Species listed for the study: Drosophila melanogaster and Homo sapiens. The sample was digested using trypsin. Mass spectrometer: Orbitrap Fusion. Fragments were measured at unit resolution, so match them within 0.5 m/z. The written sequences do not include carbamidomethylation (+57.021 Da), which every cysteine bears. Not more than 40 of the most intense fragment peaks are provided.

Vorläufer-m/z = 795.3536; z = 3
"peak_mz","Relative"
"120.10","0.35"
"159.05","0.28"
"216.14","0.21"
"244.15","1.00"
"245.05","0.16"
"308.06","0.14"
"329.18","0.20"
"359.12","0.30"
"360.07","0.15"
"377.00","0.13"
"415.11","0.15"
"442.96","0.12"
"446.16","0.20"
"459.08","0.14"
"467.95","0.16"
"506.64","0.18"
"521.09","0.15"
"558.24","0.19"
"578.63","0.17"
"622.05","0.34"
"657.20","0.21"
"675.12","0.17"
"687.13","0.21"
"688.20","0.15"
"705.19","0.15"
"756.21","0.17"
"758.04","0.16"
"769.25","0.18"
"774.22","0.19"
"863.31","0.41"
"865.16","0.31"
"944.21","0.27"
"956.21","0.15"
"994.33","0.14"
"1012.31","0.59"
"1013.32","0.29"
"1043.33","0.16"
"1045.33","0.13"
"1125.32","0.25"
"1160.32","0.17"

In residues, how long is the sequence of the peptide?
21 residues.

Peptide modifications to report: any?
Yes, the peptide is modified: oxidation on M4.

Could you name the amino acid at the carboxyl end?
Residue: lysine (K).

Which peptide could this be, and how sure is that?
DTPM[Oxidation]DVVEAADVIFCCVSDPK (firm, 99%)

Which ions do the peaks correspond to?
mz,ion
244.15,y2 +PK
359.12,y3 +D
446.16,y4 +S
705.19,y6 +CV
865.16,y7 +C
1012.31,y8 +F
506.64,y8++
1125.32,y9 +I
675.12,b6
774.22,b7 +V
1045.33,b10 +EAA
1160.32,b11 +D
994.33,y8-H2O
442.96,b4-H2O
657.20,b6-H2O
756.21,b7-H2O
956.21,b9-H2O
687.13,y6-H2O or b13++
120.10,imm F

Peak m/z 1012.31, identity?
The peak at m/z 1012.31 is the ion y8, which here means the last 8 residues (FCCVSDPK), charge 1+.

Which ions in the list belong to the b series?
b6, b7, b10 and b11.

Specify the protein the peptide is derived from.
Cytokine-like nuclear factor N-PAC (Ndf, Q8T079, Drosophila melanogaster), residues 363 to 383.